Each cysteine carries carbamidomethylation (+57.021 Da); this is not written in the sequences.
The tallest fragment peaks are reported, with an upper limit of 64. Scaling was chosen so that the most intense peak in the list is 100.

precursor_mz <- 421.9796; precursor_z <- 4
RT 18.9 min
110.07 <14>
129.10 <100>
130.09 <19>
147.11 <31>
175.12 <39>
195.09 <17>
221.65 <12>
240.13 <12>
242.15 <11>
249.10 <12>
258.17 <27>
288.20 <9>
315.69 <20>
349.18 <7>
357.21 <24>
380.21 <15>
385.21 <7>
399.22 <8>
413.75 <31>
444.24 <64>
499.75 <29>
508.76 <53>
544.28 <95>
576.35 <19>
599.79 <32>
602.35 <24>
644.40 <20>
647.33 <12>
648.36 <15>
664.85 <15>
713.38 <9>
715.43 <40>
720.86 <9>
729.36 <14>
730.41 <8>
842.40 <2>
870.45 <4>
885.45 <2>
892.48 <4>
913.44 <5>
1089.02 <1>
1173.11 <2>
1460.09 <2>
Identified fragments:
- y1+, 175.12
- y2+, 288.20
- y4++, 258.17
- y5++, 315.69
- y6++, 380.21
- y7++, 444.24
- y8++, 508.76
- y9++, 544.28
- y11++, 664.85
- b3+, 357.21
- y7-NH3+, 870.45
- y8-H2O++, 499.75
- y10-NH3++, 599.79
- y12-NH3++, 720.86
- int(LQ), 242.15
Best match: VKELQAEQEDRALR [99%]
Chemical formula: C70H121N23O25; Error: -0.7 ppm; Share of listed intensity explained: 50%; Cleavages seen: 9 of 13; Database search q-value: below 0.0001; Source protein: Vigilin (HDLBP, Q00341); Location: 1038-1051; Protein's organism: Homo sapiens; Measured neutral mass: 1683.889 Da; Stretches of unproven order: V1-E3, L4-Q5, R11-A12

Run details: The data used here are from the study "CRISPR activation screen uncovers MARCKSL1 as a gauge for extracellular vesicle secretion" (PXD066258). Sampled organism(s): Homo sapiens. Cleaved with trypsin. Fragmentation mode: HCD.